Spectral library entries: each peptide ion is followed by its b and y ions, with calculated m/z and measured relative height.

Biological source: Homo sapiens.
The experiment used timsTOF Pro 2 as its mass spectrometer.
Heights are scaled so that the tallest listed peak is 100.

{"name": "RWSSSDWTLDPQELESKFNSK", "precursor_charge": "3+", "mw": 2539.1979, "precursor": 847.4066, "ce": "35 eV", "peaks": [[343.188, 39, "b2"], [355.695, 90, "y6²⁺"], [430.220, 75, "b3"], [605.309, 77, "y10²⁺"], [653.836, 100, "y11²⁺"], [710.383, 38, "y6"], [719.311, 51, "b6"], [730.334, 59, "b12²⁺"], [839.426, 27, "y7"], [851.397, 80, "b14²⁺"], [905.390, 40, "b7"], [911.455, 69, "y15²⁺"], [1006.438, 7, "b8"], [1081.552, 81, "y9"], [1097.016, 36, "b18²⁺"], [1209.611, 22, "y10"], [1234.549, 30, "b10"], [1306.664, 40, "y11"]]}

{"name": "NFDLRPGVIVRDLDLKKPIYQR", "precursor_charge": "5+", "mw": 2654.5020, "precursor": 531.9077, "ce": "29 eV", "peaks": [[303.178, 65, "y2"], [338.692, 82, "y5²⁺"], [377.146, 100, "b3"], [402.740, 63, "y6²⁺"], [466.241, 53, "y3"], [523.329, 90, "y8²⁺"], [556.317, 54, "b10²⁺"], [579.325, 70, "y4"], [637.385, 54, "y10²⁺"], [676.378, 93, "y5"], [748.423, 73, "b13²⁺"], [804.473, 52, "y6"]]}

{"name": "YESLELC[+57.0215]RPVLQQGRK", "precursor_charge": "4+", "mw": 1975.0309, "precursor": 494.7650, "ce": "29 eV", "peaks": [[293.113, 32, "b2"], [360.235, 24, "y3"], [380.145, 26, "b3"], [488.294, 61, "y4"], [526.247, 2, "b8²⁺"], [541.333, 35, "y9²⁺"], [574.774, 20, "b9²⁺"], [616.353, 30, "y5"], [621.348, 100, "y10²⁺"], [622.272, 23, "b5"], [624.308, 28, "b10²⁺"], [677.890, 33, "y11²⁺"], [729.437, 30, "y6"], [742.412, 65, "y12²⁺"], [798.954, 48, "y13²⁺"], [828.505, 13, "y7"], [842.470, 13, "y14²⁺"], [925.558, 20, "y8"]]}

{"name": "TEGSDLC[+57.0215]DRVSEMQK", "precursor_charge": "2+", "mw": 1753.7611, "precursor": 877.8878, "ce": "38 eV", "peaks": [[406.212, 100, "y3"], [490.178, 69, "b5"], [622.286, 79, "y5"], [877.456, 78, "y7"], [878.320, 84, "b8"], [1220.521, 63, "b11"], [1349.564, 42, "b12"], [1380.625, 34, "y11"], [1480.604, 52, "b13"]]}

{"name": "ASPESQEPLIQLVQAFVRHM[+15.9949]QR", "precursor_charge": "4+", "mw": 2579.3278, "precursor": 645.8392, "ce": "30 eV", "peaks": [[385.172, 49, "b4"], [530.777, 45, "y8²⁺"], [587.272, 21, "y4"], [594.806, 91, "y9²⁺"], [644.341, 55, "y10²⁺"], [700.883, 39, "y11²⁺"], [729.305, 12, "b7"], [764.912, 100, "y12²⁺"], [821.454, 57, "y13²⁺"], [877.996, 40, "y14²⁺"], [939.442, 39, "b9"], [1052.526, 43, "b10"], [1060.547, 24, "y8"], [1098.589, 46, "y18²⁺"]]}

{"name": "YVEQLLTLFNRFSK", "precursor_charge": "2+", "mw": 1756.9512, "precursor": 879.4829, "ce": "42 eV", "peaks": [[263.139, 64, "b2"], [520.240, 100, "b4"], [537.314, 54, "y4"], [633.324, 62, "b5"], [651.357, 82, "y5"], [746.408, 81, "b6"], [798.426, 40, "y6"], [847.456, 32, "b7"], [911.510, 43, "y7"], [1012.557, 61, "y8"], [1125.641, 51, "y9"], [1495.827, 45, "y12"]]}

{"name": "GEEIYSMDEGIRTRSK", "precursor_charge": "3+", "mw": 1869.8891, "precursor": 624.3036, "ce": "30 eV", "peaks": [[316.114, 34, "b3"], [429.198, 31, "b4"], [473.775, 30, "y8²⁺"], [491.294, 4, "y4"], [531.289, 11, "y9²⁺"], [592.261, 13, "b5"], [596.809, 15, "y10²⁺"], [640.325, 100, "y11²⁺"], [679.293, 12, "b6"], [721.856, 74, "y12²⁺"], [778.398, 19, "y13²⁺"], [842.920, 23, "y14²⁺"], [946.543, 11, "y8"]]}

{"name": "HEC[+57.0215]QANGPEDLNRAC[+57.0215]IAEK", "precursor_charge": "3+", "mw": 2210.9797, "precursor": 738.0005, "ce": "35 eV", "peaks": [[267.109, 5, "b2"], [427.139, 52, "b3"], [460.277, 54, "y4"], [537.790, 100, "y9²⁺"], [555.198, 40, "b4"], [595.303, 40, "y10²⁺"], [620.307, 40, "y5"], [626.235, 62, "b5"], [708.351, 50, "y12²⁺"], [736.862, 57, "y13²⁺"], [740.278, 46, "b6"], [761.329, 26, "b13²⁺"], [793.883, 64, "y14²⁺"], [797.299, 26, "b7"], [847.445, 37, "y7"], [876.862, 51, "b15²⁺"], [893.431, 51, "y16²⁺"], [933.404, 39, "b16²⁺"], [961.488, 23, "y8"], [968.923, 45, "b17²⁺"], [973.446, 81, "y17²⁺"], [1023.395, 33, "b9"], [1033.444, 27, "b18²⁺"], [1037.968, 34, "y18²⁺"], [1074.572, 35, "y9"], [1138.422, 17, "b10"], [1251.506, 15, "b11"], [1318.642, 16, "y11"]]}

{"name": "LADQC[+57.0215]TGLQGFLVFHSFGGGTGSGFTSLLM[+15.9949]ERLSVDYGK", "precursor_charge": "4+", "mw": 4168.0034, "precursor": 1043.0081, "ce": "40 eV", "peaks": [[367.198, 70, "y3"], [428.214, 64, "b4"], [482.225, 34, "y4"], [588.245, 50, "b5"], [689.292, 60, "b6"], [746.314, 38, "b7"], [844.417, 56, "b15²⁺"], [859.398, 43, "b8"], [987.456, 34, "b9"], [988.493, 37, "y18²⁺"], [1039.017, 74, "y19²⁺"], [1044.478, 100, "b10"], [1097.523, 51, "b21²⁺"], [1191.546, 58, "b11"], [1213.588, 33, "y10"], [1550.767, 22, "b14"]]}

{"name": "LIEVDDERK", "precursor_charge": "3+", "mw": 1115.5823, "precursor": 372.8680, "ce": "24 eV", "peaks": [[216.632, 22, "y3²⁺"], [227.175, 14, "b2"], [274.145, 17, "y4²⁺"], [303.214, 22, "y2"], [331.659, 28, "y5²⁺"], [356.218, 12, "b3"], [381.193, 32, "y6²⁺"], [432.257, 61, "y3"], [445.714, 22, "y7²⁺"], [502.256, 21, "y8²⁺"], [547.283, 48, "y4"], [662.310, 100, "y5"], [761.379, 90, "y6"], [890.421, 68, "y7"]]}

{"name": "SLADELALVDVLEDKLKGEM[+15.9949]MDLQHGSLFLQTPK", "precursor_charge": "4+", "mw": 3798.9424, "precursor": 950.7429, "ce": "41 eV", "peaks": [[244.166, 82, "y2"], [272.160, 92, "b3"], [387.187, 100, "b4"], [516.230, 83, "b5"], [629.314, 55, "b6"], [684.885, 59, "y12²⁺"], [700.351, 85, "b7"], [733.424, 41, "y6"], [813.435, 67, "b8"], [846.508, 84, "y7"], [927.017, 69, "b17²⁺"], [990.562, 78, "y9"], [1337.683, 31, "y23²⁺"]]}

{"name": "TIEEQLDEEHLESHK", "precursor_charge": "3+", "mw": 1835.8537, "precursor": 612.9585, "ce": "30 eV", "peaks": [[215.139, 29, "b2"], [284.172, 28, "y2"], [344.182, 52, "b3"], [371.204, 31, "y3"], [473.224, 38, "b4"], [500.246, 25, "y4"], [504.741, 62, "y8²⁺"], [562.254, 41, "y9²⁺"], [601.283, 31, "b5"], [613.330, 42, "y5"], [618.796, 52, "y10²⁺"], [682.826, 42, "y11²⁺"], [714.367, 33, "b6"], [747.347, 51, "y12²⁺"], [750.389, 17, "y6"], [811.868, 100, "y13²⁺"], [868.410, 15, "y14²⁺"], [879.432, 7, "y7"], [958.436, 17, "b8"], [1008.474, 15, "y8"], [1123.501, 9, "y9"], [1236.585, 12, "y10"]]}